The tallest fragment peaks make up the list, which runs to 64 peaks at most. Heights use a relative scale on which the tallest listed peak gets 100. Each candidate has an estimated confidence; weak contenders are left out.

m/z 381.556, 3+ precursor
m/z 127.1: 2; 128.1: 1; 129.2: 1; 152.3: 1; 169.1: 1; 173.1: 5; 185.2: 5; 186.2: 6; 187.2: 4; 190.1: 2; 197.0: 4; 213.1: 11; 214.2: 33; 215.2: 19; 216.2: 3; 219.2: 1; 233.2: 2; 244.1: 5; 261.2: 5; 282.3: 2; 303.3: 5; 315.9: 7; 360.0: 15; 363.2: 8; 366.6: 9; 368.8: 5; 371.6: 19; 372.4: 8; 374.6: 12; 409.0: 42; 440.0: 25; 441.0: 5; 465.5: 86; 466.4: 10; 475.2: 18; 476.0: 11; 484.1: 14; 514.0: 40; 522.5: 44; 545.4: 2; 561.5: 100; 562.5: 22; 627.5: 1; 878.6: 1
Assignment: VLLQEEGARK 0.98
Explained intensity: 31%
Bond coverage: 4 of 9
Protein: Desmoplakin (Dsp, E9Q557)
Taxon: Mus musculus
Explained peaks:
m/z 303.3: y2
m/z 409.0: y7^2+
m/z 465.5: y8^2+
m/z 522.5: y9^2+
m/z 213.1: b2
m/z 185.2: a2

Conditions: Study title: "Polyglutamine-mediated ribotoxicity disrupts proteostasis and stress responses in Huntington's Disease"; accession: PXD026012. The study's record names Homo sapiens and Mus musculus. The study asks how polyglutamine-expanded huntingtin disrupts translation, leading to ribosome pausing, collisions and eIF5A depletion in Huntington's disease models. Proteomics was done on isolated polysomes, including RNase-digested polysomes, and on detergent-resistant aggregate fractions from HD mouse brain and cultured cells. Enzyme used for proteolysis: trypsin. MS2 resolution: low (0.5 m/z tolerance).